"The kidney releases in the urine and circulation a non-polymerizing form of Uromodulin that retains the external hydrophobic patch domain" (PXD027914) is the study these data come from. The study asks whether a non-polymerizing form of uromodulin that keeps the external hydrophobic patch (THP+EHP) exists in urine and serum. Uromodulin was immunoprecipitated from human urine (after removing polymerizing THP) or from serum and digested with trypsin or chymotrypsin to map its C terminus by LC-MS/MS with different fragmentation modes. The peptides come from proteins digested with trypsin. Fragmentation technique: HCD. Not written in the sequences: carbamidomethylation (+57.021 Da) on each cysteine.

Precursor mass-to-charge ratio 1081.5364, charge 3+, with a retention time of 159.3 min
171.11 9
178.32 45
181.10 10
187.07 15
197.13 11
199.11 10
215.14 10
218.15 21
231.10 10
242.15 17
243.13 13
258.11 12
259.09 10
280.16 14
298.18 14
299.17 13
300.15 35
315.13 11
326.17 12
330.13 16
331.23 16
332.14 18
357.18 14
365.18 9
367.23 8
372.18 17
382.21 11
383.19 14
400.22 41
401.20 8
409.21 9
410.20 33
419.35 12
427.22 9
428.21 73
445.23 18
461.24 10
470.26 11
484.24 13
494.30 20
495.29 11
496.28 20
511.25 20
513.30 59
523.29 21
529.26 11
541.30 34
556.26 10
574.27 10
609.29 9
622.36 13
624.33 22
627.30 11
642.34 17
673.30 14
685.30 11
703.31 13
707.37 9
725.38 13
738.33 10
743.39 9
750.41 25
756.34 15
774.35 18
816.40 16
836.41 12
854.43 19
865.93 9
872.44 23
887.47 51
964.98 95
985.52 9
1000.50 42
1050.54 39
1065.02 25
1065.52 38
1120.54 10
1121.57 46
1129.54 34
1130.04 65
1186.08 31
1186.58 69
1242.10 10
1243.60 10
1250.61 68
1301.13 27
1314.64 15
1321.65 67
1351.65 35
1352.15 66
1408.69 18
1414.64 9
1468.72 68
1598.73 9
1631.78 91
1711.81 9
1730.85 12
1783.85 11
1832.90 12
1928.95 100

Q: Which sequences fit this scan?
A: AGLGEITTEIEEAPTVYFAEAYHQQYLAK (secure)

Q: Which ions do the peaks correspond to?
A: 171.11: GL internal, 181.10: PT-H2O internal, 187.07: GE internal, 197.13: IT-H2O internal, 199.11: PT internal, 215.14: IT internal, 218.15: y2, 231.10: TE internal, 242.15: b3, 243.13: EI internal, 259.09: EE internal, 280.16: PTV-H2O internal, 298.18: PTV internal, 299.17: b4, 300.15: LGE internal, 330.13: EEA internal, 331.23: y3, 332.14: TTE internal, 357.18: GLGE internal, 372.18: EIE internal, 400.22: a5, 401.20: GEIT internal, 410.20: b5-H2O, 428.21: b5, 445.23: EITT internal, 461.24: PTVY internal, 494.30: y4, 511.25: TVYF internal, 513.30: a6, 523.29: b6-H2O, 541.30: b6, 622.36: y5, 624.33: b7-H2O, 642.34: b7, 725.38: b8-H2O, 743.39: b8, 750.41: y6, 816.40: y13²⁺, 854.43: b9-H2O, 865.93: y14²⁺, 872.44: b9, 887.47: y7, 964.98: y16²⁺, 985.52: b10, 1000.50: y17²⁺, 1050.54: y8, 1065.02: y18²⁺, 1065.52: y18²⁺ iso1, 1120.54: y19-H2O²⁺, 1121.57: y9, 1129.54: y19²⁺, 1130.04: y19²⁺ iso1, 1186.08: y20²⁺, 1186.58: y20²⁺ iso1, 1242.10: y21-NH3²⁺, 1243.60: b12, 1250.61: y10, 1301.13: y22²⁺, 1314.64: b13, 1321.65: y11, 1351.65: y23²⁺, 1352.15: y23²⁺ iso1, 1468.72: y12, 1631.78: y13, 1730.85: y14, 1928.95: y16

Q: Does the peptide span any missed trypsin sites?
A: Missed cleavages: none.

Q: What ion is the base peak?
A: That's y16 at m/z 1928.95, in other words the last 16 residues (PTVYFAEAYHQQYLAK), charge 1+.

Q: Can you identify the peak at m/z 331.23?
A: That's y3 at m/z 331.23, in other words the last 3 residues (LAK), charge 1+.

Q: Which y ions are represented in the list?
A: y2, y3, y4, y5, y6, y7, y8, y9, y10, y11, y12, y13, y14, y16, y17, y18, y19, y20, y22 and y23.